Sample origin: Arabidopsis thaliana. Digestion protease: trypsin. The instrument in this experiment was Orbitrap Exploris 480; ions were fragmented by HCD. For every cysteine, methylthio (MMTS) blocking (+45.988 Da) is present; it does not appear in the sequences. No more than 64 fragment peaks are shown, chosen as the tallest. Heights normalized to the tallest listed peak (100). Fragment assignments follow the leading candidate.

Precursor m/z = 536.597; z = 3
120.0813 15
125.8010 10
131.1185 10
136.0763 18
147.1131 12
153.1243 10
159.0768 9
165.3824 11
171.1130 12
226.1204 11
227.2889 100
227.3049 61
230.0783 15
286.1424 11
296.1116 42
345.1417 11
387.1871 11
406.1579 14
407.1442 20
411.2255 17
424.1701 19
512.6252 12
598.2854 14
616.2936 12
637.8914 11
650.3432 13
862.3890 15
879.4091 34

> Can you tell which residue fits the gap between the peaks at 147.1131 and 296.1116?
The spacing comes out at 148.9985. That corresponds to cysteine (C) with methylthio (MMTS) blocking, residue mass 148.9969.

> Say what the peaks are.
y1 (147.1131); b2 (171.1130); b3 (286.1424); y2 (296.1116); internal GDTA (345.1417); b4 (387.1871); y3-18 (406.1579); y3-17 (407.1442); y3 (424.1701); b7-18 (598.2854); b7 (616.2936); y5 (650.3432); y7-17 (862.3890); y7 (879.4091)

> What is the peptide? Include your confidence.
#1 IGDTAGTIDNIIQCK, 0.99

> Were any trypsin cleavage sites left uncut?
No site was missed.